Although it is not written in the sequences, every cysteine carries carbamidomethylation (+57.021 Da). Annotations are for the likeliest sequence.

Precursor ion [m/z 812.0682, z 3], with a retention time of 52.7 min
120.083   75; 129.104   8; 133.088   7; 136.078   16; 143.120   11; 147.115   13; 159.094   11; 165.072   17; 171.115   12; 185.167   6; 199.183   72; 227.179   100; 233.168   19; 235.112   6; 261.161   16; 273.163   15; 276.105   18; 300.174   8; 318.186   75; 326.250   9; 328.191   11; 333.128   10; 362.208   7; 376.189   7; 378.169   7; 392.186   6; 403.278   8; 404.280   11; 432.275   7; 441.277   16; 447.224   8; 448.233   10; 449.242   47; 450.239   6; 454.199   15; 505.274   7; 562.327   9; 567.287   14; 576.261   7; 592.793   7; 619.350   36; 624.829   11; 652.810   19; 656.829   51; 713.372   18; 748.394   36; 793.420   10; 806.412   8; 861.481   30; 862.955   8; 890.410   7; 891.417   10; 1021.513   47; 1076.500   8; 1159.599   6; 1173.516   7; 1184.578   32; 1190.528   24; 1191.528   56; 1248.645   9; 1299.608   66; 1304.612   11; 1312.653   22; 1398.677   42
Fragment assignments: y(1)-H2O at 129.10, imm Y at 136.08, y(1) at 147.12, imm W at 159.09, b(2) at 276.11, b(3) at 333.13, y(13)-CH4SO²⁺ at 624.83, y(13)²⁺ at 656.83, y(14)²⁺ at 713.37, y(15)²⁺ at 806.41, y(16)²⁺ at 862.96, y(13)-CH4SO at 1248.65, y(13) at 1312.65
ID: M(ox)QGYDVLWLPGM(ox)DHAGIATQAK [90%]
Molecular formula: C107H164N28O33S2
Theoretical neutral mass: 2433.1457 Da
Precursor mass error: +15.2 ppm
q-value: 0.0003
From protein: Valine--tRNA ligase (valS, A0A291C1F8)
Protein positions: 75-96
Observed mass: 2433.183 Da
Probably mixed in: LLVDYCIEGISNTK (2+, m/z 812.93): b(2) at 227.18, b(3) at 326.25, y(3) at 362.21, b(4) at 441.28, y(4) at 449.24, y(5) at 562.33, y(6) at 619.35, y(7) at 748.39, y(8) at 861.48, y(9) at 1021.51, y(10) at 1184.58, y(11) at 1299.61, y(12) at 1398.68

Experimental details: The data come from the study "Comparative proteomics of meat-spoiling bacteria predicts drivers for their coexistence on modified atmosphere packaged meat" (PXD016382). Experimental condition: material: bacterial cells; medium: meat simulation medium; time: exponential growth phase. The digesting enzyme was trypsin. Note that the data were acquired on Q Exactive HF-X with HCD fragmentation.